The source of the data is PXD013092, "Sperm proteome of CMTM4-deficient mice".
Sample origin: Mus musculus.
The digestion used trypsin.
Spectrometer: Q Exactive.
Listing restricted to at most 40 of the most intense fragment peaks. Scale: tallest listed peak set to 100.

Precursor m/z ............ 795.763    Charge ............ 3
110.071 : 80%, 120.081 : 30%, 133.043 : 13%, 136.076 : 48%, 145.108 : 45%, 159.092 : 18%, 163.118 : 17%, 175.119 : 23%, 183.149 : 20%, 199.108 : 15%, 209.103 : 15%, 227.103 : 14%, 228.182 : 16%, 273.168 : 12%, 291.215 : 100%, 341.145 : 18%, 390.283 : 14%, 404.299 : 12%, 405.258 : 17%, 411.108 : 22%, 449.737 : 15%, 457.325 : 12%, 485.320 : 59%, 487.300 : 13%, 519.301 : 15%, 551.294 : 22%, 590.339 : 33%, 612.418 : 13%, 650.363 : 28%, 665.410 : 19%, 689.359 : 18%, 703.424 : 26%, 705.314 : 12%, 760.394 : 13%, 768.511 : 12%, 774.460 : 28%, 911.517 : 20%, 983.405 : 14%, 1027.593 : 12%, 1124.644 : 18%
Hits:
* (itraq4)-QTISN(deam)AC(cam)GTIGLIHAIANNK(itraq4) [95%]
Mods: an iTRAQ 4-plex tag on the N-terminus, deamidation on N5, carbamidomethylation on C7 and an iTRAQ 4-plex tag on K20 | Bonds covered: 11 of 19 | Taxon: Mus musculus | Residues whose order the peaks leave open: T2-I3, S4-N5, C7-I13
Peak labels:
- 110.071: H immonium
- 133.043: C(cam) immonium
- 145.108: whole tag
- 273.168: b1
- 291.215: y1
- 405.258: y2
- 487.300: b3
- 519.301: y3
- 590.339: y4
- 689.359: b5
- 703.424: y5
- 760.394: b6
- 774.460: y6
- 911.517: y7